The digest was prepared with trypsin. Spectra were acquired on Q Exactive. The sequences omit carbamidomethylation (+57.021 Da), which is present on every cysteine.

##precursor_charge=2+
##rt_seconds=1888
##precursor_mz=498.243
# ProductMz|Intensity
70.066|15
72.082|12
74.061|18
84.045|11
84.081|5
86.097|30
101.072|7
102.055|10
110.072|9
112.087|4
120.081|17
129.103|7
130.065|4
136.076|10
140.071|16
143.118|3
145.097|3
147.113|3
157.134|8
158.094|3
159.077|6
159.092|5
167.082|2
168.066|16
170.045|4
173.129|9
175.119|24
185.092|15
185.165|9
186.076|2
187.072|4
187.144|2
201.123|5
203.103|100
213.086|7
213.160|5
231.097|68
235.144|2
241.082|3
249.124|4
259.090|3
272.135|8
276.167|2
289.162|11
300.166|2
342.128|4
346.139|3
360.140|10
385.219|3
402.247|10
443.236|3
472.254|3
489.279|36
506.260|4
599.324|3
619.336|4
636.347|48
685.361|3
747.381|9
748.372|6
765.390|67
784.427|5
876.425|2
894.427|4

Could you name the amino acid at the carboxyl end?
That is arginine (R).

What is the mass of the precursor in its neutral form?
From (m/z − 1.00728) × 2 we get 994.471 Da.

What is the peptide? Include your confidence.
TEEFSLNR
Probability: 99%

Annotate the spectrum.
74.061 -> a1 | 84.045 -> imm(E-H2O) | 86.097 -> imm(L/I) | 102.055 -> imm(E) | 112.087 -> imm(R-NH3) | 120.081 -> imm(F) | 158.094 -> y1-NH3 | 173.129 -> int(SL-CO) | 175.119 -> y1 | 201.123 -> int(SL) | 203.103 -> a2 | 213.086 -> b2-H2O | 231.097 -> b2 | 272.135 -> y2-NH3 | 289.162 -> y2 | 342.128 -> b3-H2O | 360.140 -> b3 | 385.219 -> y3-NH3 | 402.247 -> y3 | 472.254 -> y4-NH3 | 489.279 -> y4 | 636.347 -> y5 | 747.381 -> y6-H2O | 765.390 -> y6 | 876.425 -> y7-H2O | 894.427 -> y7

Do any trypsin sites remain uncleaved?
None were missed.

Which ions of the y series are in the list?
y1, y2, y3, y4, y5, y6 and y7.

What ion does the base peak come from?
That peak, m/z 203.103, is a2: the first 2 residues (TE), charge 1+, minus CO.